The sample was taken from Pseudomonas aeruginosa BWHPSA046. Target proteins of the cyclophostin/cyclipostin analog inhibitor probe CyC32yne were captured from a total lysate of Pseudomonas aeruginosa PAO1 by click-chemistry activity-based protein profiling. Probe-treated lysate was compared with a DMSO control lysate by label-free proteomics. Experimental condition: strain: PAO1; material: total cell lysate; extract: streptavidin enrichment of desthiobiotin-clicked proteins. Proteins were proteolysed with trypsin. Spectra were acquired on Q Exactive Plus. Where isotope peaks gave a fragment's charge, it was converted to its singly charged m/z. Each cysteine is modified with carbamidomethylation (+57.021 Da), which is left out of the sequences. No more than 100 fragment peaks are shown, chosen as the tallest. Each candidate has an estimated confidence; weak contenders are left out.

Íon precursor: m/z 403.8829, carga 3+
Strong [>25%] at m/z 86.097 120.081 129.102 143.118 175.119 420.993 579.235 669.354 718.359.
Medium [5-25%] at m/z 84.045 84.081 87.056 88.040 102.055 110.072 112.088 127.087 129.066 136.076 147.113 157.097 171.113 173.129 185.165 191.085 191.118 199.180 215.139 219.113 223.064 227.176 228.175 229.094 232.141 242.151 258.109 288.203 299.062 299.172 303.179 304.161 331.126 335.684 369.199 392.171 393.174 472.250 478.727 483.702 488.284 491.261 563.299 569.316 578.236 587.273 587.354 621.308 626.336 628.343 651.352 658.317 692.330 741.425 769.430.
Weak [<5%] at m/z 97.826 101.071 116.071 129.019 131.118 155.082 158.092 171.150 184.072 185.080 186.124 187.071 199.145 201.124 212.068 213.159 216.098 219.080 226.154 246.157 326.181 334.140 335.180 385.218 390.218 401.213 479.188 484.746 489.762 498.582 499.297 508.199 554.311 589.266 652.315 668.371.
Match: AVAGELDHK(+43.01)AR (confidence 0.55)
Explained peaks: 86.097 is L/I immonium, 175.119 is y1, 143.118 is a2, 669.354 is y5, 110.072 is H immonium, 102.055 is E immonium, 171.113 is b2, 84.045 is E-18 immonium, 242.151 is b3, 258.109 is AGE internal, 88.040 is D immonium, 299.172 is b4, 112.088 is R-17 immonium, 554.311 is y4, 652.315 is y5-17, 335.180 is y5(2+), 246.157 is y2, 484.746 is y8(2+), 158.092 is y1-17